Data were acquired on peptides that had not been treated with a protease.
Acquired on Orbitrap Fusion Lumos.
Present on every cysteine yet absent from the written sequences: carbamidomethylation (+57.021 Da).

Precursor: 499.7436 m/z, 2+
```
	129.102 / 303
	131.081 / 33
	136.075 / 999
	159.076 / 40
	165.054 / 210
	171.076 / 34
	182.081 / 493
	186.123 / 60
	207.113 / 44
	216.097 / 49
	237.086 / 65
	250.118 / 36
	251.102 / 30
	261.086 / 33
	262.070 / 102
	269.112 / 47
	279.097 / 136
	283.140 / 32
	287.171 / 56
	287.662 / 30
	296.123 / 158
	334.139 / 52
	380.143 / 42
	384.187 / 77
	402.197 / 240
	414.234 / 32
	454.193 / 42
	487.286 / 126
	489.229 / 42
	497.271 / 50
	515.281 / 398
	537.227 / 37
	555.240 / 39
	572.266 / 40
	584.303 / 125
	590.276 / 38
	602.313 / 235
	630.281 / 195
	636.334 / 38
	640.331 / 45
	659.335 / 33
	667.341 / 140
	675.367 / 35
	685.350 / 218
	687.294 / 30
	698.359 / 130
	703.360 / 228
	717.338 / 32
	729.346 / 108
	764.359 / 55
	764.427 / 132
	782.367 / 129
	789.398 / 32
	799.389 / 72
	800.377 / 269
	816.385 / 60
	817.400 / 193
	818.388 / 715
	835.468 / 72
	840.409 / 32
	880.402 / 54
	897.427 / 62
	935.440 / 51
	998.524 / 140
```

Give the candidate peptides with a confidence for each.
TGKDISTNY (99%)

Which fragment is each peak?
182.08 is y1 +Y, 296.12 is y2 +N, 840.41 is y7, 897.43 is y8 +G, 159.08 is b2 +TG, 287.17 is b3 +K, 402.20 is b4 +D, 515.28 is b5 +I, 602.31 is b6 +S, 703.36 is b7 +T, 817.40 is b8 +N, 279.10 is y2-NH3, 380.14 is y3-NH3, 880.40 is y8-NH3, 384.19 is b4-H2O, 497.27 is b5-H2O, 584.30 is b6-H2O, 685.35 is b7-H2O, 799.39 is b8-H2O, 800.38 is b8-NH3, 131.08 is a2, 487.29 is a5, 675.37 is a7, 186.12 is internal GK, 216.10 is internal TN, 414.23 is internal GKDI, 136.08 is imm. Y

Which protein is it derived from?
Endoplasmin (HSP90B1, P14625, Homo sapiens), residues 669 to 677.